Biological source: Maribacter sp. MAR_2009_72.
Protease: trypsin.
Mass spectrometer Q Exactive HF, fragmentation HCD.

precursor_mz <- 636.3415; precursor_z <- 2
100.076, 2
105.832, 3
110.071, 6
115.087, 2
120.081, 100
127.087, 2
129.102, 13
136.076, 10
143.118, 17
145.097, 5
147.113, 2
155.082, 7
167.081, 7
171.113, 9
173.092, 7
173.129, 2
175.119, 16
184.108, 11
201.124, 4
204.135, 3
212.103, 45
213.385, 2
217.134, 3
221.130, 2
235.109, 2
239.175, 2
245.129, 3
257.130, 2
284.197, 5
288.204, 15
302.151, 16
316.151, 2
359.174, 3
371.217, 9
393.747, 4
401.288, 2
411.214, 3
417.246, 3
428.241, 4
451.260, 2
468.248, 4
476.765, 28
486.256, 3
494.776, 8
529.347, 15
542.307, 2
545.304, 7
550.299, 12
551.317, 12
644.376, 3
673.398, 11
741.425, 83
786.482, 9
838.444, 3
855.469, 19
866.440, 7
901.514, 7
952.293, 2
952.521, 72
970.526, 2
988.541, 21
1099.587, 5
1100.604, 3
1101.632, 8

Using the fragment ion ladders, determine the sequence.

The precursor ion at m/z 636.3415 carries charge 2+, so its neutral mass is 1270.668 Da.

Series: y; read from: C-terminus; start: water plus a proton (19.018):
y1 175.119: +156.101 = R
y2 288.204: +113.085 = L/I
y3 401.288: +113.084 = L/I
y4 529.347: +128.059 = Q
y5 644.376: +115.029 = D
y6 741.425: +97.049 = P
y7 855.469: +114.044 = N
y8 952.521: +97.052 = P
y9 1099.587: +147.066 = F
Mass difference, last y ion to MH+: 172.09 = a gap (could be A + T, in either order)

Putting the steps together: [gap 172.09]FPNPDQLLR. This is not a full sequence. L stands for leucine or isoleucine, which have the same mass.

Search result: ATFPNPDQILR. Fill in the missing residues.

AT weighs 172.085, for the gap of 172.09.
The whole peptide comes to 1270.667 Da, against 1270.668 measured.

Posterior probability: 99%
Ions assigned:
immonium F 120.081
a2 145.097
b2-H2O 155.082
b2 173.092
y1 175.119
internal-PN-CO 184.108
internal-PN 212.103
internal-FP-CO 217.134
internal-FP 245.129
y2 288.204
b3-H2O 302.151
internal-FPN 359.174
y6^2 371.217
y3 401.288
y7^2 428.241
y8-NH3^2 468.248
y8^2 476.765
y4 529.347
y9^2 550.299
y5 644.376
y6 741.425
y7-NH3 838.444
y7 855.469
y8 952.521
y9 1099.587